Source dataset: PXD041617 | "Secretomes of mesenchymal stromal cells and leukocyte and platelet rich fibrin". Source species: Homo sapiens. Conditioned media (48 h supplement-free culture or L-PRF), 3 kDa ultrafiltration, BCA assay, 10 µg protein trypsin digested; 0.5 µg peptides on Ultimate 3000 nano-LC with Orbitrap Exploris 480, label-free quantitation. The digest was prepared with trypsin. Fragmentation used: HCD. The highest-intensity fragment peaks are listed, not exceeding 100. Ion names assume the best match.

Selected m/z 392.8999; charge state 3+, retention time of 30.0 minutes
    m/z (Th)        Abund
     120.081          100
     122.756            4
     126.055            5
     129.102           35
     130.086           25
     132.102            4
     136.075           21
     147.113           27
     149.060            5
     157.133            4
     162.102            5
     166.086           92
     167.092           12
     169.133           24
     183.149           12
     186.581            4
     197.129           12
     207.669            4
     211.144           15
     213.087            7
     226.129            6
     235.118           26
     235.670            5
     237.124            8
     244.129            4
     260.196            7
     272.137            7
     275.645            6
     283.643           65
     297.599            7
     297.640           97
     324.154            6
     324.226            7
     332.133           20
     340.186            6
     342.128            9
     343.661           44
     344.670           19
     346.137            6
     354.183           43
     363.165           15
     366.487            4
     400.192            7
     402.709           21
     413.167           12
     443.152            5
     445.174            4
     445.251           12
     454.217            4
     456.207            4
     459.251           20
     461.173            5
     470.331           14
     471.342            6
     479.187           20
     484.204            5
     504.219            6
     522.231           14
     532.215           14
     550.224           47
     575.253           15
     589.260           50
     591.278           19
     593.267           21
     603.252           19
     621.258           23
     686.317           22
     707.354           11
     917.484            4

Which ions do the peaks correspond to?
m/z 147.11: y1 +K
m/z 260.20: y2 +I
m/z 470.33: y4 +PL
m/z 235.67: y4++
m/z 272.14: b2 +DR
m/z 400.19: b3 +Q
m/z 297.64: b4++ +H[+57.0215]
m/z 707.35: b5 +L
m/z 354.18: b5++
m/z 402.71: b6++ +P
m/z 917.48: b7 +L
m/z 459.25: b7++
m/z 129.10: y1-H2O
m/z 130.09: y1-NH3
m/z 324.23: internal LPL

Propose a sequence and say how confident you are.
DRQH[+57.0215]LPLIK
Probability correct: 0.90

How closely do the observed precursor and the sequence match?
The expected m/z is 392.8998, making the error +0.3 ppm.

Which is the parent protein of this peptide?
Fibrinogen alpha chain (FGA, P02671), residues 217 to 225.